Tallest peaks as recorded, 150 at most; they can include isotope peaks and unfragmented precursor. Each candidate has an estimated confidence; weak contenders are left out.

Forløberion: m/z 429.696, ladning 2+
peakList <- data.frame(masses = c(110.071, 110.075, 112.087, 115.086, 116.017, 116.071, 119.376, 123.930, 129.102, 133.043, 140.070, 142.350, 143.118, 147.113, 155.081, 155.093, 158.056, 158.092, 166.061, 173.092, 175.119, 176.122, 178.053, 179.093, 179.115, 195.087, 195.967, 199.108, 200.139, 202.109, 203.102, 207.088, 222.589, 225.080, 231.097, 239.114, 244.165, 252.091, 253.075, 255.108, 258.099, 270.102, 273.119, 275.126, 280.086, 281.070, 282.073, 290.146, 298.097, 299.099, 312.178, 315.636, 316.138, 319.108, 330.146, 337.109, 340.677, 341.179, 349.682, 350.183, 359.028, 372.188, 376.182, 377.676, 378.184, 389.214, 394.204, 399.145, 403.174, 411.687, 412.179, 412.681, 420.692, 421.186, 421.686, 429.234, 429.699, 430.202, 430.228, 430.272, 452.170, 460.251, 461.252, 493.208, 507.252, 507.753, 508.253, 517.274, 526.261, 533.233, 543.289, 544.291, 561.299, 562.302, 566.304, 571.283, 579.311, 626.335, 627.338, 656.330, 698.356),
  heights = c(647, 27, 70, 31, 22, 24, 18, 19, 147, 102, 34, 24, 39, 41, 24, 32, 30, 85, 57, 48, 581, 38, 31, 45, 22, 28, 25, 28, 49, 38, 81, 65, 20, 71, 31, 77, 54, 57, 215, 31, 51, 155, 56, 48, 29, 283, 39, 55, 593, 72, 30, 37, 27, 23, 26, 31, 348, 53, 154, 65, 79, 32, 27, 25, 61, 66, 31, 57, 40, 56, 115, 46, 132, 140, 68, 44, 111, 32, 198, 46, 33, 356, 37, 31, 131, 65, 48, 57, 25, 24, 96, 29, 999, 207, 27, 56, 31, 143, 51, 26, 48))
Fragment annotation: 110.071 = H immonium; 112.087 = R-NH3 immonium; 133.043 = a1; 155.081 = int. TA-H2O; 158.092 = y1-NH3; 173.092 = int. TA; 175.119 = y1; 176.122 = y1 iso1; 239.114 = int. HT; 270.102 = a2; 273.119 = y2-NH3; 280.086 = b2-H2O; 290.146 = y2; 298.097 = b2; 299.099 = b2 iso1; 340.677 = y6-H2O(2+); 341.179 = y6-H2O(2+) iso1; 349.682 = y6(2+); 350.183 = y6(2+) iso1; 372.188 = y3-NH3; 389.214 = y3; 399.145 = b3; 420.692 = precursor-H2O(2+); 421.186 = precursor-NH3(2+); 421.686 = precursor-NH3(2+) iso1; 429.699 = precursor(2+); 430.202 = precursor(2+) iso1; 452.170 = b4-H2O; 460.251 = y4; 461.252 = y4 iso1; 543.289 = y5-H2O; 544.291 = y5-H2O iso1; 561.299 = y5; 562.302 = y5 iso1; 698.356 = y6
Possible peptides:
- C[Carbamidomethyl]HTAVDR (confidence 99%)
PTMs: carbamidomethylation on C1
Elemental formula: C33H55N13O12S
Monoisotopic mass: 857.3814 Da
Matched intensity: 62%
Cleavages seen: 6 of 6

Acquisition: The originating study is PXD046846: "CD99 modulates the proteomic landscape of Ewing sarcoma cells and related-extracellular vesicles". The biological source of the sample is Homo sapiens. Sample details: strain: TC-71; material: extracellular vesicles from cell culture medium; health: Ewing sarcoma; medium: IMDM with 10% vesicle-depleted fetal bovine serum; time: 24 h conditioning; extract: RIPA lysate, tryptic digest. The protease here was trypsin. Acquisition instrument: Q Exactive.